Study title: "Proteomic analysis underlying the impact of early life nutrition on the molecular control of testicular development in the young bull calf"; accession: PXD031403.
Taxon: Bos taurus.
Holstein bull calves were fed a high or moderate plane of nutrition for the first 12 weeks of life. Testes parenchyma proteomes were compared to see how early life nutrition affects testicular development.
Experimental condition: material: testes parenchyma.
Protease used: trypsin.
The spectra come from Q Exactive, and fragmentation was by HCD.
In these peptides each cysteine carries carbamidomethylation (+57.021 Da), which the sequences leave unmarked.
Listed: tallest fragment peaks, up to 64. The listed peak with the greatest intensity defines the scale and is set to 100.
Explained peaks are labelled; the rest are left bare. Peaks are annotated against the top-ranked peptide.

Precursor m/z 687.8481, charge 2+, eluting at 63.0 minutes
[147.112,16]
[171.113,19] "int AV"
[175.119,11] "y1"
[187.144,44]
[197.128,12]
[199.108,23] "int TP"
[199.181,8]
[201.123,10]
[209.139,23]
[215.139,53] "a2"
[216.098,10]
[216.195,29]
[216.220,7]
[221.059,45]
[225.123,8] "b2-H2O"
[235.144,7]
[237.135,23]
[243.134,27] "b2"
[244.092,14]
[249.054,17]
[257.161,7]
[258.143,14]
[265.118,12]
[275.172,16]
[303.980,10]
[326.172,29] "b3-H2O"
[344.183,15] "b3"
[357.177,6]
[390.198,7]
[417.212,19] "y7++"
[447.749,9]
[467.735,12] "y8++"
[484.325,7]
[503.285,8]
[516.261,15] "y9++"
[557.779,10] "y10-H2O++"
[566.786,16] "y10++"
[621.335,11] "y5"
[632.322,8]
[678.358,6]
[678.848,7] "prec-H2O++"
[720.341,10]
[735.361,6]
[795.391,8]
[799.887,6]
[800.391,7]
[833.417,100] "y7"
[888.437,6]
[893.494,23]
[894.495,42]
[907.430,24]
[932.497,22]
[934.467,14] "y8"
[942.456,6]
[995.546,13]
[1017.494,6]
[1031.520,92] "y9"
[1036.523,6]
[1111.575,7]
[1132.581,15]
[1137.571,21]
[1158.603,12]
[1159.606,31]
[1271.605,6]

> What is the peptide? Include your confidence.
1. ELTPTPDEAVFR	confident, 99%